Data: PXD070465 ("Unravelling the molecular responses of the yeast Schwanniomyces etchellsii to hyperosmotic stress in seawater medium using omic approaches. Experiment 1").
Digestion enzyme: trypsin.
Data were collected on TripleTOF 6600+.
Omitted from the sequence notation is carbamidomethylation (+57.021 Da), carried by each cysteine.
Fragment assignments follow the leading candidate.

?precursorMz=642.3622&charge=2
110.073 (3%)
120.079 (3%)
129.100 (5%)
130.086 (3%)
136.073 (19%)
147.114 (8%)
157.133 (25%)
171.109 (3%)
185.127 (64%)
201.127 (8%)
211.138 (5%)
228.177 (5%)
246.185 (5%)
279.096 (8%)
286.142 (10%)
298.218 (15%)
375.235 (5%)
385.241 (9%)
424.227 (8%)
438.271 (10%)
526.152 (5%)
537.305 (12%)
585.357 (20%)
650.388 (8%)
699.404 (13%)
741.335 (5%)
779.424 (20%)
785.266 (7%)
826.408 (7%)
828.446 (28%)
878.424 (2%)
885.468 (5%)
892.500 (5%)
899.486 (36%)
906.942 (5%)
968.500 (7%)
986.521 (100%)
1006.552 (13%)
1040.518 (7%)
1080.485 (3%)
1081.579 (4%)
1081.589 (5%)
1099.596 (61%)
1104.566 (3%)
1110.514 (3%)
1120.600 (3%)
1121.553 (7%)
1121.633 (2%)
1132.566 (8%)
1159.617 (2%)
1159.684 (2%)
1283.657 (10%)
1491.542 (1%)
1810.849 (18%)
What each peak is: y1 at 147.114; y2 at 246.185; y5 at 585.357; y6 at 699.404; y7 at 828.446; y8 at 899.486; y9 at 986.521; y10 at 1099.596; b2 at 185.127; b3 at 298.218; b4 at 385.241; y1-NH3 at 130.086; y9-H2O at 968.500; y10-H2O at 1081.589; b5-H2O at 438.271; b11-NH3 at 1120.600; a2 at 157.133
Suggested sequence: AIISAENPLEVK
Est. probability: 99%
Next best: none close
Formula: C57H98N14O19
Backbone bonds with an ion: 8 of 11
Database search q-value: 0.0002
Order not shown by the fragments: A1-I2, P8-E10